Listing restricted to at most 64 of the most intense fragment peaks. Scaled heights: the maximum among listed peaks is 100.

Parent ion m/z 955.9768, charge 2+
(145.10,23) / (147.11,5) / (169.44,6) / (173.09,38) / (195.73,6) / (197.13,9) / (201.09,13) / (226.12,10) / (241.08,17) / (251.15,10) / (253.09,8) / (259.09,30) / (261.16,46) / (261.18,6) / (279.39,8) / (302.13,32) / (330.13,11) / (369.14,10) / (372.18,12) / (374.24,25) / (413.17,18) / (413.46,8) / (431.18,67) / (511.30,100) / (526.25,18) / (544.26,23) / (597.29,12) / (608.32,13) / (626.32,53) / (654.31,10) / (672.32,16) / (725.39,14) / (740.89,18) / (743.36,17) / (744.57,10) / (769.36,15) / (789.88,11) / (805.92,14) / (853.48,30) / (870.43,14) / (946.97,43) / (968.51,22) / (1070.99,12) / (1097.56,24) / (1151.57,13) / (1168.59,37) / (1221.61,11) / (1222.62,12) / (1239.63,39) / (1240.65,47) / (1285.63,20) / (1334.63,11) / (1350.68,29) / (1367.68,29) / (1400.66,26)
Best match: TAEELQAAEDKVN(+0.98)HLNK (99%)
Chemical formula: C80H131N23O31
Calculated monoisotopic mass: 1909.9381 Da
Mass error: +0.5 ppm
Explained intensity: 85%
Protein match: Myosin heavy chain, muscle-like (LOC103512418, A0A3Q0IZQ4)
Annotation:
| m/z | ion |
|---|---|
| 145.10 | a2 |
| 147.11 | y1 |
| 173.09 | b2 |
| 201.09 | internal-AE |
| 241.08 | internal-EE-18 |
| 251.15 | internal-HL |
| 253.09 | internal-N(+0.98)H |
| 259.09 | internal-EE |
| 261.16 | y2 |
| 302.13 | b3 |
| 330.13 | internal-AEE |
| 374.24 | y3 |
| 413.17 | b4-18 |
| 431.18 | b4 |
| 511.30 | y4 |
| 526.25 | b5-18 |
| 544.26 | b5 |
| 626.32 | y5 |
| 654.31 | b6-18 |
| 672.32 | b6 |
| 725.39 | y6 |
| 740.89 | y13^2 |
| 743.36 | b7 |
| 769.36 | b14^2 |
| 853.48 | y7 |
| 946.97 | precursor-18^2 |
| 968.51 | y8 |
| 1097.56 | y9 |
| 1151.57 | y10-17 |
| 1168.59 | y10 |
| 1221.61 | y11-18 |
| 1222.62 | y11-18 M+1 |
| 1239.63 | y11 |
| 1240.65 | y11 M+1 |
| 1285.63 | b12 |
| 1350.68 | y12-17 |
| 1367.68 | y12 |
| 1400.66 | b13 |

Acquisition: The sample material stems from Diaphorina citri. The digesting enzyme was trypsin. Spectrometer: Q Exactive.